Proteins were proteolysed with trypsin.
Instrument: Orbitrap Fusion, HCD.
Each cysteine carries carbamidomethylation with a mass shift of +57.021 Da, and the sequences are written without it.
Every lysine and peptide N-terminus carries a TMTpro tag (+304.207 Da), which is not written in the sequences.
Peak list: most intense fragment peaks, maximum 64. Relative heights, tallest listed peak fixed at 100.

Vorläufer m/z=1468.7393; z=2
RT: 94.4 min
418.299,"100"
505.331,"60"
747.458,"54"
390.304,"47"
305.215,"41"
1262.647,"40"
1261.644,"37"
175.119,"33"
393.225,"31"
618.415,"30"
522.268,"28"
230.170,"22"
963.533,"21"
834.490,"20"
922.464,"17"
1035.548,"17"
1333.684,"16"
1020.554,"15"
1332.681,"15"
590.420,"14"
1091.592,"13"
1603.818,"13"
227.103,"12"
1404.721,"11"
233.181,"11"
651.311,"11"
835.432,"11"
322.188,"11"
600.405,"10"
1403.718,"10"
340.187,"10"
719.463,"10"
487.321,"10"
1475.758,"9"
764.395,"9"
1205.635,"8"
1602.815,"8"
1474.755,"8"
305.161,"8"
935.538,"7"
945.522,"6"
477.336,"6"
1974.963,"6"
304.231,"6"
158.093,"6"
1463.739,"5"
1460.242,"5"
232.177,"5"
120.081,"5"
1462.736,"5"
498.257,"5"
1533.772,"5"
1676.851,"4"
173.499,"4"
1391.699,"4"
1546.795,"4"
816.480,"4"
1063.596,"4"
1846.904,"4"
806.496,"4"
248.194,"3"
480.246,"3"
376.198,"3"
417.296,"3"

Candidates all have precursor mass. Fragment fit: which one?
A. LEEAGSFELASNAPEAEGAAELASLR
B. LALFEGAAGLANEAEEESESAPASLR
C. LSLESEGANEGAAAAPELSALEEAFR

C (LSLESEGANEGAAAAPELSALEEAFR).

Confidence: 0.99
Peak annotations: [(175.12, "y1+ +R"), (322.19, "y2+ +F"), (393.23, "y3+ +A"), (522.27, "y4+ +E"), (651.31, "y5+ +E"), (764.40, "y6+ +L"), (835.43, "y7+ +A"), (922.46, "y8+ +S"), (1035.55, "y9+ +L"), (1261.64, "y11+ +PE"), (1332.68, "y12+ +A"), (1403.72, "y13+ +A"), (1474.76, "y14+ +A"), (1602.82, "y16+ +GA"), (418.30, "b1+ +L"), (505.33, "b2+ +S"), (618.42, "b3+ +L"), (747.46, "b4+ +E"), (834.49, "b5+ +S"), (963.53, "b6+ +E"), (1020.55, "b7+ +G"), (1091.59, "b8+ +A"), (1205.64, "b9+ +N"), (1391.70, "b11+ +EG"), (1462.74, "b12+ +A"), (1533.77, "b13+ +A"), (158.09, "y1-NH3+"), (305.16, "y2-NH3+"), (376.20, "y3-NH3+"), (487.32, "b2-H2O+"), (600.41, "b3-H2O+"), (816.48, "b5-H2O+"), (945.52, "b6-H2O+"), (390.30, "a1+"), (477.34, "a2+"), (590.42, "a3+"), (719.46, "a4+"), (806.50, "a5+"), (935.54, "a6+"), (1063.60, "a8+"), (1460.24, "prec-NH3++"), (227.10, "int. PE"), (340.19, "int. PEL"), (498.26, "int. PELSA"), (120.08, "imm(F)"), (305.22, "cleaved tag"), (1262.65, "y11+ 13C"), (1333.68, "y12+ 13C"), (1404.72, "y13+ 13C"), (1463.74, "b12+ 13C"), (1475.76, "y14+ 13C"), (1603.82, "y16+ 13C")]